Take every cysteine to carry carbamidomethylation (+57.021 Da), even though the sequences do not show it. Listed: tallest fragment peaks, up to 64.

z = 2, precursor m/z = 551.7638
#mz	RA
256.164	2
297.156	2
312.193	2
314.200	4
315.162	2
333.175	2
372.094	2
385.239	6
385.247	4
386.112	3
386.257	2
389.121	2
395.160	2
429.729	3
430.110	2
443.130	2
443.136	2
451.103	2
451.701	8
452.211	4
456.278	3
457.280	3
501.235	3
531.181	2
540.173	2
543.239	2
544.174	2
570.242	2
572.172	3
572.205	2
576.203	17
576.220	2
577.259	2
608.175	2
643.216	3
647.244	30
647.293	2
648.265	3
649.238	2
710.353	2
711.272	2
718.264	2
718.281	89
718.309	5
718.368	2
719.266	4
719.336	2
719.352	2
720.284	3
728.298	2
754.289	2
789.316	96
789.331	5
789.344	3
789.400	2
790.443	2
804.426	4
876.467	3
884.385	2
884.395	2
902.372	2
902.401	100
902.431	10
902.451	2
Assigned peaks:
333.175  y3 +GEK
576.203  y4 +Y(ph)
647.244  y5 +A
718.281  y6 +A
789.316  y7 +A
395.160  y7++
902.401  y8 +L
451.701  y8++
501.235  y9++ +V
385.247  b4
456.278  b5 +A
315.162  y3-H2O
884.395  y8-H2O
543.239  precursor-NH3++
256.164  internal LAA
372.094  internal AY(ph)G
386.112  internal AAY(ph)
443.130  internal AAY(ph)G
Match: TVLAAAY(ph)GEK
Match confidence: 0.99
Next best: none
Elemental formula: C46H76N11O18P
Error: +2.1 ppm
Source protein: HEAT repeat-containing protein 1 (HEATR1, Q9H583)
Protein positions: 1427-1436
Measured neutral mass: 1101.513 Da

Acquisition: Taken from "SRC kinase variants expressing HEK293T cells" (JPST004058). organism=Homo sapiens. Experimental condition: strain: HEK293T; material: cell lysate; extract: TiO2 phosphopeptide enrichment. Digestion of the proteins employed trypsin.